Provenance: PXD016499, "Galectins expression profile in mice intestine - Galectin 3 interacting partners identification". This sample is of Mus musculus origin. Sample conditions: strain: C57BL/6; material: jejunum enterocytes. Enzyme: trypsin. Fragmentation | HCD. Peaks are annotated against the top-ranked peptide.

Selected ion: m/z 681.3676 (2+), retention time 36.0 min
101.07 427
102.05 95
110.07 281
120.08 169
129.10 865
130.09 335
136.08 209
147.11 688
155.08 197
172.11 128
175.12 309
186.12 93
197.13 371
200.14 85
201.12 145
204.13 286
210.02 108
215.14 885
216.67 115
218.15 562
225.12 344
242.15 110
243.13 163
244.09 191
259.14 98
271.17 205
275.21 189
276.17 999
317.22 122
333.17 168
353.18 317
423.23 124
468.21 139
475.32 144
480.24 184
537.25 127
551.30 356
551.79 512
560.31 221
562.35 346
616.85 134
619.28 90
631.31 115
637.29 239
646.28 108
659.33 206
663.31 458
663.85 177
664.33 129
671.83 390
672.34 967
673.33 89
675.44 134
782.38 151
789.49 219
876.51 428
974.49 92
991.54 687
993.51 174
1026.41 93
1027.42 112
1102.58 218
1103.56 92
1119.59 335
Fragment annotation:
101.07  Imm-Q
102.05  a1
129.10  y1-H2O
130.09  y1-NH3
147.11  y1
201.12  internal LS
215.14  a2
225.12  b2-H2O
242.15  internal LQ
243.13  b2
244.09  internal QD
275.21  y2
353.18  b3-H2O
468.21  b4-H2O
475.32  y4
551.30  y10-H2O++
551.79  y10-NH3++
560.31  y10++
562.35  y5
616.85  y11++
675.44  y6
789.49  y7
876.51  y8
991.54  y9
1102.58  y10-NH3
1119.59  y10
Rank 1: ELQDSNLSSLKK - almost certain
Chemical formula: C57H100N16O22
Calculated mass: 1360.7198 Da
Mass error: +0.6 ppm
Share of listed intensity explained: 50%
Cleavages seen: 10 of 11
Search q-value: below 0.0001
Protein: Cytosolic phospholipase A2 gamma (Pla2g4c, Q64GA5)
Neutral mass: 1360.721 Da
Stretches of unproven order: S9-L10